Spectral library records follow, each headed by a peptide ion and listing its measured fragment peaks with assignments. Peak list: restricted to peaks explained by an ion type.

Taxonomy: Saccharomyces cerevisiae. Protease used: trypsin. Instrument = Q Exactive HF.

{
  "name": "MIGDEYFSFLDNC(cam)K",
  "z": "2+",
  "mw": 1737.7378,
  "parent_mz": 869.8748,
  "peak_list": [[120.081, 562, "imm F"], [129.102, 161, "y1-H2O"], [136.076, 269, "imm Y"], [147.112, 96, "y1"], [201.124, 86, "internal LD-CO"], [207.113, 65, "internal FS-CO"], [217.137, 999, "a2"], [229.119, 70, "internal LD"], [235.107, 98, "internal FS"], [302.099, 78, "internal GDE"], [307.143, 263, "y2"], [404.159, 158, "y3-NH3"], [421.187, 242, "y3"], [519.184, 75, "y4-NH3"], [536.211, 252, "y4"], [649.297, 212, "y5"], [796.361, 66, "y6"], [883.395, 186, "y7"], [1030.459, 84, "y8"]]
}
Probability: 99%

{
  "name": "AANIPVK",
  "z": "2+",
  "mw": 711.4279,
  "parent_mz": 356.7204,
  "peak_list": [[70.066, 636, "imm P"], [84.081, 210, "imm K-NH3"], [86.097, 624, "imm L/I"], [115.087, 958, "a2"], [129.102, 291, "y1-H2O"], [143.081, 361, "b2"], [147.113, 642, "y1"], [169.133, 602, "internal PV-CO"], [186.087, 224, "internal AN"], [197.128, 373, "internal PV"], [200.139, 295, "internal NI-CO"], [211.144, 49, "internal IP"], [228.134, 59, "internal NI"], [246.181, 224, "y2"], [257.124, 114, "b3"], [299.171, 32, "internal ANI"], [325.187, 45, "internal NIP"], [343.234, 999, "y3"], [456.318, 66, "y4"]]
}
Probability: 95%

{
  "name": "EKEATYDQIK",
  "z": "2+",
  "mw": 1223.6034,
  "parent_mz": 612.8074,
  "peak_list": [[86.097, 128, "imm L/I"], [101.071, 118, "imm Q"], [129.102, 999, "y1-H2O"], [136.076, 121, "imm Y"], [147.113, 147, "y1"], [240.134, 314, "b2-H2O"], [258.145, 24, "b2"], [260.196, 57, "y2"], [284.123, 47, "internal EAT-H2O"], [302.134, 50, "internal EAT"], [369.177, 68, "b3-H2O"], [371.228, 101, "y3-NH3"], [380.144, 65, "internal TYD"], [387.187, 50, "b3"], [407.156, 78, "internal YDQ"], [503.281, 61, "y4"], [508.203, 28, "internal TYDQ"], [666.345, 78, "y5"], [767.391, 73, "y6"], [838.428, 68, "y7"], [967.474, 26, "y8"]]
}
Probability: 99%

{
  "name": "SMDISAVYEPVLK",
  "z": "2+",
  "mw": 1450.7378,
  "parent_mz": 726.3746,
  "peak_list": [[104.053, 93, "imm M"], [129.102, 221, "y1-H2O"], [136.076, 212, "imm Y"], [147.113, 207, "y1"], [169.133, 498, "internal PV-CO"], [191.085, 672, "a2"], [197.128, 475, "internal PV"], [201.123, 465, "internal IS"], [219.080, 558, "b2"], [229.118, 91, "internal DI"], [242.186, 131, "y2-H2O"], [247.075, 122, "internal MD"], [258.145, 182, "internal SAV"], [260.197, 583, "y2"], [293.113, 157, "internal YE"], [310.212, 253, "internal PVL"], [334.107, 965, "b3"], [456.318, 999, "y4"], [567.349, 125, "y5-H2O"], [748.421, 110, "y6"], [847.490, 117, "y7"], [1005.559, 148, "y9"]]
}
Probability: 99%